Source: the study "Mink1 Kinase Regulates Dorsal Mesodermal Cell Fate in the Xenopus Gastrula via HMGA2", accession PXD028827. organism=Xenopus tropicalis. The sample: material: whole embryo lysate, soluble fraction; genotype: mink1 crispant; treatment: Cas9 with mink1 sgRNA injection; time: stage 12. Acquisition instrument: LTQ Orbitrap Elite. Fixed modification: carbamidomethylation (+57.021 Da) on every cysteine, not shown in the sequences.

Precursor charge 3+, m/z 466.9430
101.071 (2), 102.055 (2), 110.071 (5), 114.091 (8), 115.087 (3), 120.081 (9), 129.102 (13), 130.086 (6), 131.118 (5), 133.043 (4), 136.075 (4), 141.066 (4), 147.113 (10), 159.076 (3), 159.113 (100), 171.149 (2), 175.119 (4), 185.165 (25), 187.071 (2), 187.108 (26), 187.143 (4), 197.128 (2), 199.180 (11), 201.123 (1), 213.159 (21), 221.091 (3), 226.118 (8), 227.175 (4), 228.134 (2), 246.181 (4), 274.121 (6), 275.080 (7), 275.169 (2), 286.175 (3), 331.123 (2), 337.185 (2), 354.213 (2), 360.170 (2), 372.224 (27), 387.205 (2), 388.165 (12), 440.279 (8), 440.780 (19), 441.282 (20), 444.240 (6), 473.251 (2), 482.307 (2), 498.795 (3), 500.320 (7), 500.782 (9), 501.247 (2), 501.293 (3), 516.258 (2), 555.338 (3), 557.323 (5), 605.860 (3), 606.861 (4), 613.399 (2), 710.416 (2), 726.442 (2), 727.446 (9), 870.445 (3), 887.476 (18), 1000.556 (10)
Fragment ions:
  147.113 y1 +K
  275.169 y2 +Q
  372.224 y3 +P
  500.320 y4 +K
  613.399 y5 +L
  727.446 y6 +N
  887.476 y7 +C
  444.240 y7^2+
  1000.556 y8 +L
  500.782 y8^2+
  557.323 y9^2+ +L
  606.861 y10^2+ +V
  187.108 b2 +SV
  286.175 b3 +V
  129.102 y1-H2O
  130.086 y1-NH3
  354.213 y3-H2O
  482.307 y4-H2O
  710.416 y6-NH3
  870.445 y7-NH3
  159.113 a2
  185.165 internal VL-CO
  199.180 internal LL-CO
  213.159 internal VL
  226.118 internal PQ
  227.175 internal LL
  228.134 internal NL
  274.121 internal LC
  275.080 internal CN
  387.205 internal LLC
  388.165 internal LCN
  501.247 internal LLCN
  516.258 internal CNLK
  101.071 immonium Q
  133.043 immonium C(cam)
Candidates:
  SVVLLCNLKPQK - 99%
Modified residues: only the fixed ones
Elemental formula: C62H111N17O17S
Theoretical neutral mass: 1397.8065 Da
Error: +0.5 ppm
Source protein: Tyrosine--tRNA ligase, cytoplasmic (yars1, Q6DIJ1)
Residues: 419-430
Taxon: Xenopus tropicalis
Measured neutral mass: 1397.807 Da